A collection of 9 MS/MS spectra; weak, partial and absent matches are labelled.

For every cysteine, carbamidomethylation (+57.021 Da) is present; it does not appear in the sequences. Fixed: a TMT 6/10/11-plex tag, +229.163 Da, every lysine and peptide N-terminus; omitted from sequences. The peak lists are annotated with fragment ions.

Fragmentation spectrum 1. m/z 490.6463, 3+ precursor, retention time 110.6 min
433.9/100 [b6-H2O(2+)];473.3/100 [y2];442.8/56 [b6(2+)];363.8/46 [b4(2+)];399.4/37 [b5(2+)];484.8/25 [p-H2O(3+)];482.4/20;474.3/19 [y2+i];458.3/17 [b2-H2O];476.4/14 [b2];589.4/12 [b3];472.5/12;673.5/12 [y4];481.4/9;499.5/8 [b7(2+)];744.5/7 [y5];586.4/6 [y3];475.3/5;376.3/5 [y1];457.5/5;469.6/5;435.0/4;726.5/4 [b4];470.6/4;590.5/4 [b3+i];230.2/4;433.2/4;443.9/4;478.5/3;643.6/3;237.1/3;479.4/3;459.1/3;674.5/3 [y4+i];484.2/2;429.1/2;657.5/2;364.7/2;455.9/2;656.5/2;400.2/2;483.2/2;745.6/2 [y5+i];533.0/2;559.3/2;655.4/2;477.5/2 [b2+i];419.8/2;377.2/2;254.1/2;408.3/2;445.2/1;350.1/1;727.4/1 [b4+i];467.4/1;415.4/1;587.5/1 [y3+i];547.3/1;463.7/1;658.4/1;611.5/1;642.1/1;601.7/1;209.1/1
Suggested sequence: FVIHASLPK - almost certain, 99%
Modified residues: only the fixed ones | Source protein: RecQ-like DNA helicase BLM (BLM, P54132)

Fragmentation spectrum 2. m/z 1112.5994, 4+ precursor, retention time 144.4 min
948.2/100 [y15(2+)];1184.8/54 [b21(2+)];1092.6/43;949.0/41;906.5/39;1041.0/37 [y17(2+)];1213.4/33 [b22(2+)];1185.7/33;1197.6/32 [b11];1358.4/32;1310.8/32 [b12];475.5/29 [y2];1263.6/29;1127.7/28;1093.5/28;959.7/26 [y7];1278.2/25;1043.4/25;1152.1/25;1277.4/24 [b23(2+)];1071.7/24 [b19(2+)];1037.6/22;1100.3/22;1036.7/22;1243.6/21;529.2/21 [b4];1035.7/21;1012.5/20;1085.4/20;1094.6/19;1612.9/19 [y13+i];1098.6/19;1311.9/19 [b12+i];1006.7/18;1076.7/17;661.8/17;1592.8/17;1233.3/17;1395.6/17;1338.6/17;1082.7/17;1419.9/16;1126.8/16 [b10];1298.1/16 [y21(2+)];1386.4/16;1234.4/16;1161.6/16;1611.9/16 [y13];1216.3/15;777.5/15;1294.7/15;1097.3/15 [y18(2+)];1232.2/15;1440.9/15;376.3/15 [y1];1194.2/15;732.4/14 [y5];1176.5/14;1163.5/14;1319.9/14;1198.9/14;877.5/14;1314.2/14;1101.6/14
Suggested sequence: GAGNPQASTLALQSNITQCLLGQPWPLNEAQVQASVVK - highly likely, 90%
Modified residues: only the fixed ones | Source protein: Treacle protein (TCOF1, Q13428)

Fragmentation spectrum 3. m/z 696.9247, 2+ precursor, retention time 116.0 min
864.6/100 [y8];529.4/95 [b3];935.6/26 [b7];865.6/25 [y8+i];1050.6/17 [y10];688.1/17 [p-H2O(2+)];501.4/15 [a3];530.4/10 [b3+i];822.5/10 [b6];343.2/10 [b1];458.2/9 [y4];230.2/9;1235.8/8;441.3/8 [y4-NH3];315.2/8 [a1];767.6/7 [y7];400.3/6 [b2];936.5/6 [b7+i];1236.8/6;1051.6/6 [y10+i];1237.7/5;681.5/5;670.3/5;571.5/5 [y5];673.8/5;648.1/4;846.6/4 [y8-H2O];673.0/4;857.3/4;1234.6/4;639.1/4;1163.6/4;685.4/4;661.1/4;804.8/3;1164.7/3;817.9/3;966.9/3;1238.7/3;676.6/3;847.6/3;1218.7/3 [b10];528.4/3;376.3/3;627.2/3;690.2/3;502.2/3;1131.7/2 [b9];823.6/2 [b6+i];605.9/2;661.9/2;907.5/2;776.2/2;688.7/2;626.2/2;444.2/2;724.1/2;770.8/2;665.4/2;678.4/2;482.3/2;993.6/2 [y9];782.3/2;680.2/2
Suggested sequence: LGEPPVLPVSR - almost certain, 99%
Modified residues: only the fixed ones | Source protein: Protein phosphatase 1 regulatory subunit 29 (ELFN2, Q5R3F8)

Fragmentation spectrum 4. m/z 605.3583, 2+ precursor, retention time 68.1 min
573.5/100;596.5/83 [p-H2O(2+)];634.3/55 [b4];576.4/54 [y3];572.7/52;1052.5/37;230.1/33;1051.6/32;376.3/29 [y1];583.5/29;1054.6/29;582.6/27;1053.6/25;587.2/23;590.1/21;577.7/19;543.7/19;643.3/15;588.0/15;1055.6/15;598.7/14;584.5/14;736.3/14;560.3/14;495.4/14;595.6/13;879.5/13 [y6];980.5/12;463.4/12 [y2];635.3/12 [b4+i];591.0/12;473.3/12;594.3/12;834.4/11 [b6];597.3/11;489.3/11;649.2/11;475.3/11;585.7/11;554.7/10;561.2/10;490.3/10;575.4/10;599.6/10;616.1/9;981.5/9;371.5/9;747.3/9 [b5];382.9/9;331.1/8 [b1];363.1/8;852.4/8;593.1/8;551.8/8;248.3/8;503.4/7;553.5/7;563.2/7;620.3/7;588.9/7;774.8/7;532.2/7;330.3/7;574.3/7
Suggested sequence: TTSDLSK - more likely than not, 80%

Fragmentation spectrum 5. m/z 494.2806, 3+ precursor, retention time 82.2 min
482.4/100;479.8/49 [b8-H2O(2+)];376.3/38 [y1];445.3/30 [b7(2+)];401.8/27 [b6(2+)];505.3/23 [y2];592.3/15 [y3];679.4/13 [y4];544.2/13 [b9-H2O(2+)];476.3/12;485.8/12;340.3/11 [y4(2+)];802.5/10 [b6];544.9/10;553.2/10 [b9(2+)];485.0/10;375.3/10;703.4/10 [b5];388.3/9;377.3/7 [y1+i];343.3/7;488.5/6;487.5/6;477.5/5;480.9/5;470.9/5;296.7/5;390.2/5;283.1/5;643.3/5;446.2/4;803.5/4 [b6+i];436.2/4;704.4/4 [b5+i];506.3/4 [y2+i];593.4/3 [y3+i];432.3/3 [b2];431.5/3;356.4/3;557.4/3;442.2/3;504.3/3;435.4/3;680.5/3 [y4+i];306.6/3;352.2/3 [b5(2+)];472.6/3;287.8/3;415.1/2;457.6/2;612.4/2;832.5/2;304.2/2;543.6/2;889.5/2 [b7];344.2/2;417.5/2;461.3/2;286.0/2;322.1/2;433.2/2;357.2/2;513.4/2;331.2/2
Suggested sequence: DSISAVSSEK - almost certain, 99%
Modified residues: only the fixed ones | Source protein: Microtubule-associated protein 1B (MAP1B, P46821)

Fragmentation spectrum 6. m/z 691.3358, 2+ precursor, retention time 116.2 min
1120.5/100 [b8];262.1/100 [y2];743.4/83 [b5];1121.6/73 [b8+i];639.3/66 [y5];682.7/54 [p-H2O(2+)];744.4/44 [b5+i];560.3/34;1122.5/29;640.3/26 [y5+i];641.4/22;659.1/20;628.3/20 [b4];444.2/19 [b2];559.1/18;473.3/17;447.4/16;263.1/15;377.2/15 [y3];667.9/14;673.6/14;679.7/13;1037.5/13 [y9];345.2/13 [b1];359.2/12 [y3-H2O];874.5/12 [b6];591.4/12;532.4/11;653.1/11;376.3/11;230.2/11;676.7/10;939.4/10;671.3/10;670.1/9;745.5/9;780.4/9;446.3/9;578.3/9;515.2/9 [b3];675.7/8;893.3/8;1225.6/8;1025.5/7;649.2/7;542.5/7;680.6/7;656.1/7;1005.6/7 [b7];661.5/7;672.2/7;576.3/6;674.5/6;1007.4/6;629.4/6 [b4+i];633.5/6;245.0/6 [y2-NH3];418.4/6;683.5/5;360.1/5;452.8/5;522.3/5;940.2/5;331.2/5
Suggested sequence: DVAIDMMDSR - almost certain, 99%
Modified residues: only the fixed ones | Source protein: Syntaxin-5 (STX5, Q13190)

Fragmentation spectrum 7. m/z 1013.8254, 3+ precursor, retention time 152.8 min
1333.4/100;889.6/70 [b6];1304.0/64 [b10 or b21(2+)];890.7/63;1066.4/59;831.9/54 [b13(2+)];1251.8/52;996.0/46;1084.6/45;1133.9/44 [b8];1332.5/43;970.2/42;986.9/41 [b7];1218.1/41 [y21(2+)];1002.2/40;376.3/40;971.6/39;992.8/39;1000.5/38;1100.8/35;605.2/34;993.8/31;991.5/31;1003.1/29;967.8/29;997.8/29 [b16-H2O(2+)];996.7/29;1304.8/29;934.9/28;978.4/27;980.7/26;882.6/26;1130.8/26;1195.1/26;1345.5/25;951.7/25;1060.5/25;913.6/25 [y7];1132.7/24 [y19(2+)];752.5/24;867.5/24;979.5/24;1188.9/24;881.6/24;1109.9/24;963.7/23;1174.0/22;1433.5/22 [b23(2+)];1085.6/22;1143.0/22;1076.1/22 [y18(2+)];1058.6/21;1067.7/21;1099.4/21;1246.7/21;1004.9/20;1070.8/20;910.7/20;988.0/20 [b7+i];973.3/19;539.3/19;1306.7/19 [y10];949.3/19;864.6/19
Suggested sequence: LYVGNIPFGITEEAMM[Oxidation]DFFNAQMR - about even, 50% / LYVGNIPFGITEEAM[Oxidation]MDFFNAQMR - less likely, 30% / LYVGNIPFGITEEAMMDFFNAQM[Oxidation]R - less likely, 5%
Source protein: Splicing factor U2AF 65 kDa subunit (U2AF2, P26368)

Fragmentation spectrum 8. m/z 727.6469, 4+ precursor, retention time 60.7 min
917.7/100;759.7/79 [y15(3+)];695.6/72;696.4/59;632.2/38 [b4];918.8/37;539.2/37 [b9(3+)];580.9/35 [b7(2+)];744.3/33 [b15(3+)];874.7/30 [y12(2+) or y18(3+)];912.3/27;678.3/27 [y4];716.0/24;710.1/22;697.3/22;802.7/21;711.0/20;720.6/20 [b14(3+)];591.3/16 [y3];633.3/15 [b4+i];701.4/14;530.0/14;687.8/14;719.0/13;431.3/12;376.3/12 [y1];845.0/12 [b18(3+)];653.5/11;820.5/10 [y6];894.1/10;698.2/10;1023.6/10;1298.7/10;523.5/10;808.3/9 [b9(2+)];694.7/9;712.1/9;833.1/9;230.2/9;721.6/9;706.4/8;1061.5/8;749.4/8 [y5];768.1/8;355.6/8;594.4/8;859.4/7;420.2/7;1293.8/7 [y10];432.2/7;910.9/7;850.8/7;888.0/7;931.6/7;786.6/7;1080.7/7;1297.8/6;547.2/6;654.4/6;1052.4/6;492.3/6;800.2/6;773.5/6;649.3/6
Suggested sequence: GETDGKNPKPCSEAASSQK - almost certain, 99%
Modified residues: only the fixed ones | Source protein: Inactive tyrosine-protein kinase PEAK1 (PEAK1, Q9H792)

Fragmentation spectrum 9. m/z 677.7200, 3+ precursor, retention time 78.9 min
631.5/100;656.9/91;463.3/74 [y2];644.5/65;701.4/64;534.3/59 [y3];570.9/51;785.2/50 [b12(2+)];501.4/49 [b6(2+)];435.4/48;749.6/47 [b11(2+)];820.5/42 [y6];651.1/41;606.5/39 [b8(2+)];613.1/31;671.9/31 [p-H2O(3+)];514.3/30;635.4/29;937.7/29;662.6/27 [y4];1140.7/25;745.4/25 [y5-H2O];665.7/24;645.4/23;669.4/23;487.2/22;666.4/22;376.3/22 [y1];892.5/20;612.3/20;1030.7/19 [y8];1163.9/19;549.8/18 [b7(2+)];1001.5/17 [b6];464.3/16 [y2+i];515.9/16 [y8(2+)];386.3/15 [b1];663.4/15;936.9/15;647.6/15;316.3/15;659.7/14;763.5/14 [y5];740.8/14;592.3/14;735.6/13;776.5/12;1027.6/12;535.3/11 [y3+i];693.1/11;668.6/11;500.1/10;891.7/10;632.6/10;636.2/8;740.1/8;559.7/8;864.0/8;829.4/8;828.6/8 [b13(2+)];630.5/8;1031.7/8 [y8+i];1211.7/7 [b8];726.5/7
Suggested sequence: RLVNCEPIGTQASK - almost certain, 99%
Modified residues: only the fixed ones | Source protein: Dystonin (DST, Q03001)

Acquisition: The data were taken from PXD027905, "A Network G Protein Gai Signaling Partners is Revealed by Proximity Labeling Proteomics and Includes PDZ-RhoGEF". The sample derives from Homo sapiens. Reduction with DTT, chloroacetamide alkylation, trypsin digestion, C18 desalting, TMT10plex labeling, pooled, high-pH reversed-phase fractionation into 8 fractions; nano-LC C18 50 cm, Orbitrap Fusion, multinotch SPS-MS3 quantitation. Digestion of the proteins employed trypsin. The instrument in this experiment was Orbitrap Fusion; ions were fragmented by CID. Expect fragment mass errors of up to 0.5 m/z.